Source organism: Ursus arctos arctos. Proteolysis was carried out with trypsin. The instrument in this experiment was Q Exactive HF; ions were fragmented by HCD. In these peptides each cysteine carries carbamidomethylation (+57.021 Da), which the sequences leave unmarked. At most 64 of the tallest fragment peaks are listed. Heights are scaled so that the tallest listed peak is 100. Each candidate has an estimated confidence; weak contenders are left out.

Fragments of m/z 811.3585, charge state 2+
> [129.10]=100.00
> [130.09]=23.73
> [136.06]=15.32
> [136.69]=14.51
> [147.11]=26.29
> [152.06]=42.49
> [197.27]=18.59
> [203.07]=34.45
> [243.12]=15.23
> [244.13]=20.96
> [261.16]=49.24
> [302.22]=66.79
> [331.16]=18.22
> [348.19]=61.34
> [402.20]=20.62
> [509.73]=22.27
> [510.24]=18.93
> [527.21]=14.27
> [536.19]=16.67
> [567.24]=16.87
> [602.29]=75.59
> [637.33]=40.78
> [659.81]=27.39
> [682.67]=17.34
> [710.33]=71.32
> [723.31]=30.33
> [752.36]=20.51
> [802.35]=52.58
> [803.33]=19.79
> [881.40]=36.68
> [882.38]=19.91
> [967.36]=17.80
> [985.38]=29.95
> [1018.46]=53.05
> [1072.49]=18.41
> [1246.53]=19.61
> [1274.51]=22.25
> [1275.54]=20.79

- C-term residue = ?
  Lysine, symbol K.

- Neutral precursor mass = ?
  1620.702 Da; that is (m/z − 1.00728) times 2.

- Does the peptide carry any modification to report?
  Yes, specifically deamidation on N4.

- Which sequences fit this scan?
    SDTN[Deamidated]GKHEDFAASNK (0.98)

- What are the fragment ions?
  129.10	y1-18
602.29	y11^2
710.33	y13^2
348.19	y3
1018.46	y9
802.35	prec-18^2
261.16	y2
637.33	y6
881.40	y8
203.07	b2
723.31	b7-18
985.38	b9
659.81	y12^2
147.11	y1
130.09	y1-17
509.73	y9^2
1274.51	b12
244.13	y2-17
402.20	y4-17
752.36	y7
331.16	y3-17
967.36	b9-18